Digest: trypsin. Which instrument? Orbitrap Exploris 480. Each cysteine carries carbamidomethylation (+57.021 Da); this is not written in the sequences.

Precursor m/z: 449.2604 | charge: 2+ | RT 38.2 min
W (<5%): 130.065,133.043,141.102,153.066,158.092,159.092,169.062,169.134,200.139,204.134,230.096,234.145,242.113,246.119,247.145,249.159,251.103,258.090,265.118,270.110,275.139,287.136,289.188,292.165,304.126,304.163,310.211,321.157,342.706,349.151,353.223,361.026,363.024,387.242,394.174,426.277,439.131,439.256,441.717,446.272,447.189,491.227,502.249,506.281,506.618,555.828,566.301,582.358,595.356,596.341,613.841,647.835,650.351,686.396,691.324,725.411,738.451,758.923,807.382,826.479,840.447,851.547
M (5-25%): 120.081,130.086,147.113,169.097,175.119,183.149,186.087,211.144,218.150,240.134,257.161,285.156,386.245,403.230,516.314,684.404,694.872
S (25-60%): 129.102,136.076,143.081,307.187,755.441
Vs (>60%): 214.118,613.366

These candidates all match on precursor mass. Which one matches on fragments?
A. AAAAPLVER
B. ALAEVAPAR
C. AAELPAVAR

A
Ion types: b and y; matched: 13 for A, 3 for B and 5 for C.

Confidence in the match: 99%
Interpreted peaks: y1 (175.119), y2 (304.163), y3 (403.230), y4 (516.314), y5 (613.366), y5 2+ (307.187), y6 (684.404), y6 2+ (342.706), y7 (755.441), y8 (826.479), b2 (143.081), b3 (214.118), b4 (285.156), y1-NH3 (158.092), y2-NH3 (287.136), y5-H2O (595.356), y5-NH3 (596.341), a4 (257.161), internal-AP-CO (141.102), internal-AP (169.097), internal-PL-CO (183.149), internal-PL (211.144), internal-AAP (240.134), internal-PLV (310.211), internal-PLVE (439.256)